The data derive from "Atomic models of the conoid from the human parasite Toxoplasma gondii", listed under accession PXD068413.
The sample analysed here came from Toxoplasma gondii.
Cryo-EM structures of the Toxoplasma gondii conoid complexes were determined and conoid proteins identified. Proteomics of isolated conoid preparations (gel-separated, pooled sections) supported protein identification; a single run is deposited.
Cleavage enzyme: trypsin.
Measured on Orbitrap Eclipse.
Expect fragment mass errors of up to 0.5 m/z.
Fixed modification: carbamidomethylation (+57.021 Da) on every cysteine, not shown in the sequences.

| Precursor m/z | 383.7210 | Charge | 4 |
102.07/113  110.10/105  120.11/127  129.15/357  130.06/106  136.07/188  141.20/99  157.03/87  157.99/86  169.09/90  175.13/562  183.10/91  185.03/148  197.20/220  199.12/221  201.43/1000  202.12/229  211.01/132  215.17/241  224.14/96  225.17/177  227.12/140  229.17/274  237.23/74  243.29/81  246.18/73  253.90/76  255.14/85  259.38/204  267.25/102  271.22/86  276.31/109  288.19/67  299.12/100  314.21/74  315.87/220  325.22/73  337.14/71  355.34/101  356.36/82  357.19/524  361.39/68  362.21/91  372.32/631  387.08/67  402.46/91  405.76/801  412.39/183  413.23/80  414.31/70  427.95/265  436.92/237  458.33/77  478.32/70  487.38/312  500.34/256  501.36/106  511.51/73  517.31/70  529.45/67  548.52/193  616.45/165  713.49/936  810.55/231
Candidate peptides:
  KLIGM(+15.99)TELIDARR: firm, 99%
Mods: oxidation on M5
Formula: C65H118N20O20S
Precursor error: -0.2 ppm
Bond coverage: 8 of 12
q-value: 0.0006
Protein match: Uncharacterized protein (TGME49_257300, S8GBP5)
Protein positions: 649-661
Protein's organism: Toxoplasma gondii
Observed mass: 1530.855 Da
Order not fixed by the main ion series: K1-I3, D10-R12
What each peak is:
175.13 y1+
224.14 b2-H2O+
225.17 b2-NH3+
259.38 y4++
314.21 y2-NH3+
315.87 y5++
325.22 y8+++
337.14 b3-H2O+
355.34 b3+
372.32 y6++
412.39 b4+
436.92 y7++
478.32 y8-H2O++
487.38 y8++
517.31 y4+